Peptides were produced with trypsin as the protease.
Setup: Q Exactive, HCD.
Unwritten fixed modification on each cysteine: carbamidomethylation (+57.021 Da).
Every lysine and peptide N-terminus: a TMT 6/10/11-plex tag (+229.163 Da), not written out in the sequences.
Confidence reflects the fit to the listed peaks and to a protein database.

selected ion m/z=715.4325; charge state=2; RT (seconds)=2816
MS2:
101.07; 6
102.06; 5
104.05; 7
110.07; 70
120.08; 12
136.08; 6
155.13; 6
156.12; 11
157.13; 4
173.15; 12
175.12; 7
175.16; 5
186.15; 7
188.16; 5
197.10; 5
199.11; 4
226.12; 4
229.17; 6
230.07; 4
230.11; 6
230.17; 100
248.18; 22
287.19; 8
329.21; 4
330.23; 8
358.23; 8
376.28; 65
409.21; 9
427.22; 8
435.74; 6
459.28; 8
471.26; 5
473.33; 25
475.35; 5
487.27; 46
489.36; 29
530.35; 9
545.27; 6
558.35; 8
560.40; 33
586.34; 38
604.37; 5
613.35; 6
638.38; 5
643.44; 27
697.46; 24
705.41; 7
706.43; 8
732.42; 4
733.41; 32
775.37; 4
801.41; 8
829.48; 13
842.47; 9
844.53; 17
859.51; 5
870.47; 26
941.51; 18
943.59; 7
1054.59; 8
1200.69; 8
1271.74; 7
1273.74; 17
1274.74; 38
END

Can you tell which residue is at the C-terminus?
Lysine, written K.

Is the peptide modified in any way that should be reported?
No modification to report.

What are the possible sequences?
GAEVFHALK
Certainty: almost certain

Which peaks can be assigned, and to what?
{"230.17": "intact tag", "110.07": "imm H", "376.28": "y1+", "487.27": "b3+", "586.34": "b4+", "560.40": "y3+", "733.41": "b5+", "489.36": "y2+", "870.47": "b6+", "697.46": "y4+", "941.51": "b7+", "844.53": "y5+", "120.08": "imm F", "842.47": "a6+", "287.19": "b1+", "558.35": "a4+", "706.43": "parent-H2O++", "1054.59": "b8+", "358.23": "b2+", "459.28": "a3+", "330.23": "a2+", "943.59": "y6+", "705.41": "a5+", "435.74": "b6++", "102.06": "imm E", "471.26": "b7++"}